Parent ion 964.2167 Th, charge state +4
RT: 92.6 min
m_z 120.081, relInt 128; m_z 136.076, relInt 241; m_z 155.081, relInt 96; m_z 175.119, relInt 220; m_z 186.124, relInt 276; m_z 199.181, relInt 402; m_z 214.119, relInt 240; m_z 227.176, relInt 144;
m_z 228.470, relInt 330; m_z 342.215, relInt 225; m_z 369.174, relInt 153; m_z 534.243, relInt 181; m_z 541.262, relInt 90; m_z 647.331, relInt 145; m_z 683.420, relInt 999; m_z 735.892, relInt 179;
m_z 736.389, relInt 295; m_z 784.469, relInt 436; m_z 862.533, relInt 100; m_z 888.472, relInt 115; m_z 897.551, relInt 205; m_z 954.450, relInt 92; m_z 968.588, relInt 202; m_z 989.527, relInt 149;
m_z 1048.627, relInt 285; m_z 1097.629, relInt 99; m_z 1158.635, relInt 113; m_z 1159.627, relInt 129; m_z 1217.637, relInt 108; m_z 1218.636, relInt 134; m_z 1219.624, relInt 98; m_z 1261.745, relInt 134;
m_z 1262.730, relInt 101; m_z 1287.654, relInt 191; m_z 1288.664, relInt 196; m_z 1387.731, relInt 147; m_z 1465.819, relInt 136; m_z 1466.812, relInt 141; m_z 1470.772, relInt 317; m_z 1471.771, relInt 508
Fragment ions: 175.119 y1, 683.420 y6, 342.215 y6^2, 784.469 y7, 897.551 y8, 968.588 y9, 1097.629 y10, 120.081 imm(F), 136.076 imm(Y)
First choice: YCYYNETHKILGNTFGM(+15.99)CVLQDFEALTPNLLAR
Match probability: 0.60

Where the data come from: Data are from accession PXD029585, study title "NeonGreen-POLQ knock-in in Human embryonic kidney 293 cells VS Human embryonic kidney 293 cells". Organism(s): Homo sapiens. Sample conditions: strain: HEK-293T; material: nuclear extract; extract: mNeonGreen-Trap immunoprecipitation. The peptides result from digestion with trypsin. Mass spectrometer Orbitrap Exploris 480, fragmentation HCD.